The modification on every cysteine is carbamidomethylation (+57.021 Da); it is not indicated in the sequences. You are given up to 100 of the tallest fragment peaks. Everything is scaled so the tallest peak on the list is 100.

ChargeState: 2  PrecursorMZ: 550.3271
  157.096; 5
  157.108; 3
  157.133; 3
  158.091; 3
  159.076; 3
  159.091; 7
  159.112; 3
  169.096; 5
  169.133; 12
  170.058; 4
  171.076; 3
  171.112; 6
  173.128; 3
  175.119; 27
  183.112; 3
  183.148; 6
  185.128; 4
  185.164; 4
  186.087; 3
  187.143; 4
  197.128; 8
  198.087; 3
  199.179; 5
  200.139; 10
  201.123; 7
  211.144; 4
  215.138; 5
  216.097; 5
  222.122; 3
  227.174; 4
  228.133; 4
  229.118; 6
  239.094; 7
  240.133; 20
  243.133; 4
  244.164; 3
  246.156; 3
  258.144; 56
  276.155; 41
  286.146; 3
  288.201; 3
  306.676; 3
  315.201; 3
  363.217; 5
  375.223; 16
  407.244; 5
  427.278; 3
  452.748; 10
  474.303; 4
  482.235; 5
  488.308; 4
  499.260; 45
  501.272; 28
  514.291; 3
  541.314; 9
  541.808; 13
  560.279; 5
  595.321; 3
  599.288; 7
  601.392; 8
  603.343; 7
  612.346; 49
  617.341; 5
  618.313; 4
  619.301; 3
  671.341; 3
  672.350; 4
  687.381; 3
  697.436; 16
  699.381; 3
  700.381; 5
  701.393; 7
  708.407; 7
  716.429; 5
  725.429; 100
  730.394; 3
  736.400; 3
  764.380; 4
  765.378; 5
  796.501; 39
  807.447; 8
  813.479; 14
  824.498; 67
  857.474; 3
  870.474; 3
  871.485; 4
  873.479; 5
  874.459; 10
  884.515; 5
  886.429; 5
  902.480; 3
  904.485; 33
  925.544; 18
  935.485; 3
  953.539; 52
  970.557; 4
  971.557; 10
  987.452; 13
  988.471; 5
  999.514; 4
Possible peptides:
- RLNDLLVEK: 99%
Modifications: none
Explained intensity: 56%
Assignments: 276.155 is y2; 375.223 is y3; 488.308 is y4; 601.392 is y5; 499.260 is b4; 612.346 is b5; 306.676 is b5^2; 725.429 is b6; 363.217 is b6^2; 824.498 is b7; 953.539 is b8; 258.144 is y2-H2O; 482.235 is b4-NH3; 595.321 is b5-NH3; 708.407 is b6-NH3; 697.436 is a6; 796.501 is a7; 925.544 is a8; 541.808 is precursor-NH3^2; 199.179 is internal LL-CO; 200.139 is internal LN-CO; 201.123 is internal DL-CO; 227.174 is internal LL; 228.133 is internal LN; 229.118 is internal DL

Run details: Origin (species): Nicotiana benthamiana. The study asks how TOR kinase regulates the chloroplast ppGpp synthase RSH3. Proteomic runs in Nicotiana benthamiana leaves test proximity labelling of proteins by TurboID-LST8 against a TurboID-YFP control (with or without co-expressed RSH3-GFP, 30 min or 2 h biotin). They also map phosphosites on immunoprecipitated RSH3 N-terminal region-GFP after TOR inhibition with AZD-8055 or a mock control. Experimental condition: material: leaf; treatment: biotin labelling; time: 2 h; extract: streptavidin enrichment of biotinylated proteins. The sample was digested using trypsin. Fragment spectra were generated by HCD and measured on Q Exactive.